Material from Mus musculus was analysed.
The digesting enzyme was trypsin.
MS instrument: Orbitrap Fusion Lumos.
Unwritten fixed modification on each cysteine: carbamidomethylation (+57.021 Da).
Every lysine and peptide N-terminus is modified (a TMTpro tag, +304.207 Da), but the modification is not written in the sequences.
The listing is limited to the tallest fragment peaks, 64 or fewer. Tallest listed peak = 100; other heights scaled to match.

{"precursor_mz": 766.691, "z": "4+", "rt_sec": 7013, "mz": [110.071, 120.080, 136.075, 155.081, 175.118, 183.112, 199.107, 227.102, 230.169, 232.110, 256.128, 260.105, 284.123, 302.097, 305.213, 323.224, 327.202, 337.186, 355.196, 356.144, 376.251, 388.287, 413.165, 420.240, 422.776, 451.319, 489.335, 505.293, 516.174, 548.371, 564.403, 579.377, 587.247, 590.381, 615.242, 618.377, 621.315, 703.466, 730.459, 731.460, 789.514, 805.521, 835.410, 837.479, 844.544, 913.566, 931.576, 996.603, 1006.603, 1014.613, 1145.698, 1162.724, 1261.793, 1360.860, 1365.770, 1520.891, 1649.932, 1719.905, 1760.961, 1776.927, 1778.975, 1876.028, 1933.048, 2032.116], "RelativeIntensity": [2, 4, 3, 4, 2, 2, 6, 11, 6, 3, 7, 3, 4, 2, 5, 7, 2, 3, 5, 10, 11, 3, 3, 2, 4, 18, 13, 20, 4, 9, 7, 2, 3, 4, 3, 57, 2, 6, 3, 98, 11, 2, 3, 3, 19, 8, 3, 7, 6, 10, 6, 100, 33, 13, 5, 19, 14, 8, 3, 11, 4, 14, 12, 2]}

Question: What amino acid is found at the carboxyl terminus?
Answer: Lysine, i.e. K.

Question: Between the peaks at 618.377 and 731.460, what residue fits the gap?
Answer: Peak-to-peak difference 113.083; matches leucine or isoleucine (L/I), residue mass 113.084.

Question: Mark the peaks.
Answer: 120.080: immonium F | 155.081: int. GP | 199.107: int. PE-CO | 227.102: int. PE | 232.110: int. CV-CO | 260.105: int. CV | 284.123: int. GPE | 305.213: tag ion | 355.196: int. TVGP | 356.144: int. PEE | 376.251: b1 | 413.165: int. GPEE | 451.319: y1 | 505.293: b2 | 516.174: int. PEEC | 548.371: y2 | 590.381: a3 | 615.242: int. PEECV | 618.377: b3 | 703.466: a4 | 731.460: b4 | 805.521: y4 | 844.544: b5 | 913.566: b6-H2O | 931.576: b6 | 1014.613: b7-H2O | 1145.698: y7-NH3 | 1162.724: y7 | 1261.793: y8 | 1360.860: y9 | 1520.891: y10 | 1649.932: y11 | 1760.961: y12-H2O | 1778.975: y12 | 1876.028: y13 | 1933.048: y14 | 2032.116: y15

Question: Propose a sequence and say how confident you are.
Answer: AELLISTVGPEECVVPFLTRPK (prob. 0.99)

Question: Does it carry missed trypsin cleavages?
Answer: Zero.